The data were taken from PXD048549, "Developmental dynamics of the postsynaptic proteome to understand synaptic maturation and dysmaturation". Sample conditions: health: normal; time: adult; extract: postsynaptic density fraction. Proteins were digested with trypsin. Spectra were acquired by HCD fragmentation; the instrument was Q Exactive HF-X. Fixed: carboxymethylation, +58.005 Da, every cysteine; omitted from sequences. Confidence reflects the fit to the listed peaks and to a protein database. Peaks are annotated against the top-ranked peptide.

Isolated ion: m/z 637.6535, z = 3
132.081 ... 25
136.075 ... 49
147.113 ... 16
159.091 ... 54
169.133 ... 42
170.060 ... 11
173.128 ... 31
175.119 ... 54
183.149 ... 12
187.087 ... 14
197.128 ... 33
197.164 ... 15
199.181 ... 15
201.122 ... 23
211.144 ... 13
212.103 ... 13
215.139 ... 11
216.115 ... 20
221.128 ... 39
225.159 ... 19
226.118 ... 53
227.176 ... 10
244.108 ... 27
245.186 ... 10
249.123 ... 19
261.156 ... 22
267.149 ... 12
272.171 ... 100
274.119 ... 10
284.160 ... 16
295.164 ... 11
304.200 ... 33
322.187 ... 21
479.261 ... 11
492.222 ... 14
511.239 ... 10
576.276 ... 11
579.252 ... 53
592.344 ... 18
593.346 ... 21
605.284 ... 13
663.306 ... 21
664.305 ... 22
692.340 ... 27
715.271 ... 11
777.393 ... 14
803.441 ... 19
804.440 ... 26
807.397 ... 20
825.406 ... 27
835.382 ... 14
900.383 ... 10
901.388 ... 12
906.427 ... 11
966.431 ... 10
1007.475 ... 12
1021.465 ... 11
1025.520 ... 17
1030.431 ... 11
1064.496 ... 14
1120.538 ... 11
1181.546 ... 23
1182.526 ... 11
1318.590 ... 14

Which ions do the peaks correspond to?
y1	175.119
y4	492.222
y5	579.252
y6	692.340
y9	1007.475
y11	1181.546
y12	1318.590
y16 2+	906.427
b2	197.128
b5	593.346
b10	1120.538
a2	169.133
Imm-W	159.091

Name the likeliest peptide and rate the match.
VPPLWHSSSEVISMADR (high)